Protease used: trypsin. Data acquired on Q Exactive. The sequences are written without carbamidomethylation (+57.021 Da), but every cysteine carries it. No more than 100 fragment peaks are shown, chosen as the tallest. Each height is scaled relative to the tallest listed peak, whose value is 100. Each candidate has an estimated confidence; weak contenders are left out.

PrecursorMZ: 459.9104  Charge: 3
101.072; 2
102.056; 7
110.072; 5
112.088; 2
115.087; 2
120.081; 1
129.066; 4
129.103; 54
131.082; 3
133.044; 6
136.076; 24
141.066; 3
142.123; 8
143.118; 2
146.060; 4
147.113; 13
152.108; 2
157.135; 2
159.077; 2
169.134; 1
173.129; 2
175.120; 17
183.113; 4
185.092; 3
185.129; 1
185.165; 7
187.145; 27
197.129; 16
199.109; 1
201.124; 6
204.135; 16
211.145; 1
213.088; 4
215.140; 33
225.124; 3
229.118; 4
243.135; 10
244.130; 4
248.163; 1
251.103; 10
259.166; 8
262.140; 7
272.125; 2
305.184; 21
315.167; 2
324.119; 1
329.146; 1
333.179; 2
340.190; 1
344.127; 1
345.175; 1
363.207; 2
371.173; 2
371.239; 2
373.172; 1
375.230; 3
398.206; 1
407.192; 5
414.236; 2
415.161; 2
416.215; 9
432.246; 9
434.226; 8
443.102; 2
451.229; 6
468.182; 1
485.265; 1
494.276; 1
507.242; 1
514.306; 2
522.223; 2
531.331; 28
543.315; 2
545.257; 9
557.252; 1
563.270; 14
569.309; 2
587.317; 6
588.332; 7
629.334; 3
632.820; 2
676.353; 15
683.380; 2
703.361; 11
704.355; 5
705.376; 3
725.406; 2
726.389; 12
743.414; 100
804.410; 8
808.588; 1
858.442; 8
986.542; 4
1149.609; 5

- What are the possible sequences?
  IDYKDPDSLRR
Certainty: very strong

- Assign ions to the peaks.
  112.088 [imm. R-NH3], 136.076 [imm. Y], 175.120 [y1], 201.124 [a2], 229.118 [b2], 315.167 [y5-NH3++], 363.207 [y6-H2O++], 407.192 [int(DYK)], 485.265 [y8-NH3++], 514.306 [y4-NH3], 522.223 [int(DYKD)], 531.331 [y4], 569.309 [int(PDSLR)], 629.334 [y5-NH3], 632.820 [y10++], 725.406 [y6-H2O], 726.389 [y6-NH3], 743.414 [y6], 858.442 [y7], 986.542 [y8], 1149.609 [y9]

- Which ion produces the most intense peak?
  You are looking at y6 at m/z 743.414, which corresponds to the last 6 residues (PDSLRR), charge 1+.

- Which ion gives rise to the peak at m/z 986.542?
  m/z 986.542 = y8; the last 8 residues (KDPDSLRR), charge 1+.

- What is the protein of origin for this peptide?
  Small ribosomal subunit protein bS18 (rpsR, A0AA87NP69, Treponema medium), residues 50 to 60 (not unique: other genes encoding it, 1).